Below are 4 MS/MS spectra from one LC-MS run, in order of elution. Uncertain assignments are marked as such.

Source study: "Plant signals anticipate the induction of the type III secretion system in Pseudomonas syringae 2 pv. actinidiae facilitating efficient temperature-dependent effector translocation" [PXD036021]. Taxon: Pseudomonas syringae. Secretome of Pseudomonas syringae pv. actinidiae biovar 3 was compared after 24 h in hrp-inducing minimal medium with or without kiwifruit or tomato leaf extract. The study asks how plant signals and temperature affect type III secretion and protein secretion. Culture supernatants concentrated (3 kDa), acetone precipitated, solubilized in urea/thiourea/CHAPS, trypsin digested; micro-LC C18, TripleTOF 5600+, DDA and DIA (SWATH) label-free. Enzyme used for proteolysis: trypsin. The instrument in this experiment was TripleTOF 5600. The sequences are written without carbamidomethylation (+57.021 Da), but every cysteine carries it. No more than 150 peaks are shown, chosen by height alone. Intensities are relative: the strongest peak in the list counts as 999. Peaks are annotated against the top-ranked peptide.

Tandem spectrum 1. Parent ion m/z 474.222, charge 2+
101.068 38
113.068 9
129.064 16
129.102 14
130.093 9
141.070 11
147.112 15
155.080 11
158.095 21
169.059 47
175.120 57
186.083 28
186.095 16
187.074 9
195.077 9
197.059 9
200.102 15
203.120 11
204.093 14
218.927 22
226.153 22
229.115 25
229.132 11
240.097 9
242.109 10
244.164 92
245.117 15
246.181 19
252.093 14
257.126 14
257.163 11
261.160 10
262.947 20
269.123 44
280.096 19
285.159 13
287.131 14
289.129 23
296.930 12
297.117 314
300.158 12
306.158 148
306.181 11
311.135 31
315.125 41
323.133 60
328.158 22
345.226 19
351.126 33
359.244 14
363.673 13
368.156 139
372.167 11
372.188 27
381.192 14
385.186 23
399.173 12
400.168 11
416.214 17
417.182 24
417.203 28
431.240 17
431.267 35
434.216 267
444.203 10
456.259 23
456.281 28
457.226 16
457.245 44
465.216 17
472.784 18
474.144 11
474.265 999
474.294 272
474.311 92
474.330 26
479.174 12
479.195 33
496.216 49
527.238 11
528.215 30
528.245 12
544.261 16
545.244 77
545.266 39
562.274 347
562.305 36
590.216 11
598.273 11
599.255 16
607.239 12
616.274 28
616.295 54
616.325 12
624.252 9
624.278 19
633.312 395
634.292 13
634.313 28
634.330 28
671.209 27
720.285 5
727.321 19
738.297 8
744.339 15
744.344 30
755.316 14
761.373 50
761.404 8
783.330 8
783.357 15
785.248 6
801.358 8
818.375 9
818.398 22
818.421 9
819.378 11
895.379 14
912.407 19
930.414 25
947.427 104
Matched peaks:
* 175.120 = y1 +R
* 306.158 = y2 +M
* 434.216 = y3 +Q
* 562.274 = y4 +Q
* 633.312 = y5 +A
* 761.373 = y6 +Q
* 381.192 = y6^2+
* 818.398 = y7 +G
* 187.074 = b2 +EG
* 315.125 = b3 +Q
* 158.095 = y1-NH3
* 289.129 = y2-NH3
* 544.261 = y4-H2O
* 545.244 = y4-NH3
* 616.295 = y5-NH3
* 744.344 = y6-NH3
* 801.358 = y7-NH3
* 169.059 = b2-H2O
* 297.117 = b3-H2O
* 368.156 = b4-H2O
* 496.216 = b5-H2O
* 624.278 = b6-H2O
* 755.316 = b7-H2O
* 287.131 = a3
* 465.216 = precursor-H2O^2+
* 200.102 = QA internal
* 257.126 = QQ internal
* 385.186 = GQAQ internal
* 634.313 = y5 isotope
Sequence: EGQAQQMR, confident, 98%
Mods: none; Elemental formula: C36H62N14O14S; Backbone bonds with an ion: 7 of 7

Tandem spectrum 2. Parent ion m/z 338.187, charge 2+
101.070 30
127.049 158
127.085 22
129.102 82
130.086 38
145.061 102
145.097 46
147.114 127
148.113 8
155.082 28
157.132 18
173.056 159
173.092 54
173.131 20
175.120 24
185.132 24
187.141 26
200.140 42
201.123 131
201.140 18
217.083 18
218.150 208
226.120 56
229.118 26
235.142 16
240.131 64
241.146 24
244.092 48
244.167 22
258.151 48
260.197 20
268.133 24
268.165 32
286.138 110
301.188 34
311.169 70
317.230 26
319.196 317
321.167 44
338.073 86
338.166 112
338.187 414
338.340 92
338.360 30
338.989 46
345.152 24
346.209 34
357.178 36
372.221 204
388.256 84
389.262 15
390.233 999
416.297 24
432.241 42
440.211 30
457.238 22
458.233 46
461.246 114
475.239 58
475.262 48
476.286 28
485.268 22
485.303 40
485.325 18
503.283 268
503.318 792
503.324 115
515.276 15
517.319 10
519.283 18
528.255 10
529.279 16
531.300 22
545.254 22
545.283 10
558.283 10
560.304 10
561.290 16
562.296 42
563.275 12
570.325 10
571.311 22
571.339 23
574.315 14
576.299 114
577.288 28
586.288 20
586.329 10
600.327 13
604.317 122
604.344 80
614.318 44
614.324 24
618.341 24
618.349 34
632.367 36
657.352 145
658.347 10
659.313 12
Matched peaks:
* 147.114 = y1 +K
* 218.150 = y2 +A
* 319.196 = y3 +T
* 390.233 = y4 +A
* 503.318 = y5 +I
* 618.349 = y6 +D
* 173.056 = b2 +GD
* 286.138 = b3 +I
* 357.178 = b4 +A
* 458.233 = b5 +T
* 129.102 = y1-H2O
* 130.086 = y1-NH3
* 200.140 = y2-H2O
* 201.123 = y2-NH3
* 301.188 = y3-H2O
* 372.221 = y4-H2O
* 485.303 = y5-H2O
* 600.327 = y6-H2O
* 268.133 = b3-H2O
* 440.211 = b5-H2O
* 145.061 = a2
* 338.187 = precursor^2+
* 145.097 = AT-CO internal
* 155.082 = AT-H2O internal
* 173.092 = AT internal
* 229.118 = DI internal
Sequence: GDIATAK, tentative, 45% / GDLATAK, tentative, 45%
I/L variants: identical fragment masses.

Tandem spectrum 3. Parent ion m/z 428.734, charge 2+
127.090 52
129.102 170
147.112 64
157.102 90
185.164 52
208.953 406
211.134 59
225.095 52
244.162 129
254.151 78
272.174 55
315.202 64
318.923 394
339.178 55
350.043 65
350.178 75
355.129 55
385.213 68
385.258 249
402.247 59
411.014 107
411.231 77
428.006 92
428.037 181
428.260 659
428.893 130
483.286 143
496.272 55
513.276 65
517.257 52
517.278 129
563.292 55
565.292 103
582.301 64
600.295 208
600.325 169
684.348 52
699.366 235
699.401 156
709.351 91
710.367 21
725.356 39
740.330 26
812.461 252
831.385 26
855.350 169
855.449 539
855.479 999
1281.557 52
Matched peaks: -
Sequence: unassigned

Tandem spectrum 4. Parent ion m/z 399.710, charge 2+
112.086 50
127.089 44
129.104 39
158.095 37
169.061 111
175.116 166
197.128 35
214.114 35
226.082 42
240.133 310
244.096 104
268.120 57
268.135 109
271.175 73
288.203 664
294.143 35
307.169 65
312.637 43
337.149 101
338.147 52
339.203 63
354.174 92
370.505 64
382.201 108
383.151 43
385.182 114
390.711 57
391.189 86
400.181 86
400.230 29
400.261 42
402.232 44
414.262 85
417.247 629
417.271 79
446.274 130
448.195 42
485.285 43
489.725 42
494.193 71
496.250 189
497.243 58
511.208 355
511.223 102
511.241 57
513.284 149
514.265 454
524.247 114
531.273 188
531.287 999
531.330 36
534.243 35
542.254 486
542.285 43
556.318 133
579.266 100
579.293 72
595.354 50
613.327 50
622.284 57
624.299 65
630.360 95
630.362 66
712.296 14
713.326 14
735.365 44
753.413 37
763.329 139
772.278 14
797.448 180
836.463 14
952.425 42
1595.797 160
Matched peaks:
* 175.116 = y1 +R
* 288.203 = y2 +L
* 417.247 = y3 +E
* 531.287 = y4 +N
* 630.360 = y5 +V
* 169.061 = b2 +(-17.03)-QG
* 511.208 = b5 +VNE
* 624.299 = b6 +L
* 158.095 = y1-NH3
* 271.175 = y2-NH3
* 513.284 = y4-H2O
* 514.265 = y4-NH3
* 613.327 = y5-NH3
* 307.169 = y5-NH3^2+
* 494.193 = b5-NH3
* 240.133 = a3
* 390.711 = precursor-H2O^2+
* 391.189 = precursor-NH3^2+
* 400.181 = GVNE internal
* 112.086 = immonium R-NH3
Sequence: (-17.03)-QGVNELR, fairly confident, 85%
Mods: cyclisation to pyroglutamate on the N-terminus; Elemental formula: C33H55N11O12; Backbone bonds with an ion: 5 of 6